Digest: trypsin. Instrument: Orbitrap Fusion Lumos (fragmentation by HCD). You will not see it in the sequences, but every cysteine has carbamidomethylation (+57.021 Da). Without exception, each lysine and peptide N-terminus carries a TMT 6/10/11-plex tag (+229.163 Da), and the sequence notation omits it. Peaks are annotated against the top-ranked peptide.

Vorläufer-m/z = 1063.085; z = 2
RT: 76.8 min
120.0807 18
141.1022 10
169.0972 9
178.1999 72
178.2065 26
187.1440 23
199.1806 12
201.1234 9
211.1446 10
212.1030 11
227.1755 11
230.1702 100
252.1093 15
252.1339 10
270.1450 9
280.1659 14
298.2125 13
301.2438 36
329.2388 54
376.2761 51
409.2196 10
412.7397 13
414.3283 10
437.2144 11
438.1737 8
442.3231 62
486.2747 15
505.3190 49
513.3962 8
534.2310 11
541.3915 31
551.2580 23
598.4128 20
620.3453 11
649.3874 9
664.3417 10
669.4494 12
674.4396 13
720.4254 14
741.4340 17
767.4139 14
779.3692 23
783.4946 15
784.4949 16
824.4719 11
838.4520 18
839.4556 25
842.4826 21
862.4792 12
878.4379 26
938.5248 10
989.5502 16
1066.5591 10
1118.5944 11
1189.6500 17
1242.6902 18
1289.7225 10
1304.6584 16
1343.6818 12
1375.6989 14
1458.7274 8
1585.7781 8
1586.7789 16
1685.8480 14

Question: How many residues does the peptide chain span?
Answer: 15 residues in total.

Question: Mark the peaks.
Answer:
| m/z | ion |
|---|---|
| 376.2761 | y1 |
| 505.3190 | y2 |
| 620.3453 | y3 |
| 767.4139 | y4 |
| 838.4520 | y5 |
| 1066.5591 | y7 |
| 329.2388 | b1 |
| 442.3231 | b2 |
| 541.3915 | b3 |
| 598.4128 | b4 |
| 669.4494 | b5 |
| 783.4946 | b6 |
| 301.2438 | a1 |
| 414.3283 | a2 |
| 513.3962 | a3 |
| 120.0807 | imm F |
| 230.1702 | whole tag |

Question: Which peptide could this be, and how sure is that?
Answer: VLVGANFEEVAFDEK
ID confidence: 0.99

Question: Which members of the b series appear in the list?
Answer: b1, b2, b3, b4, b5 and b6.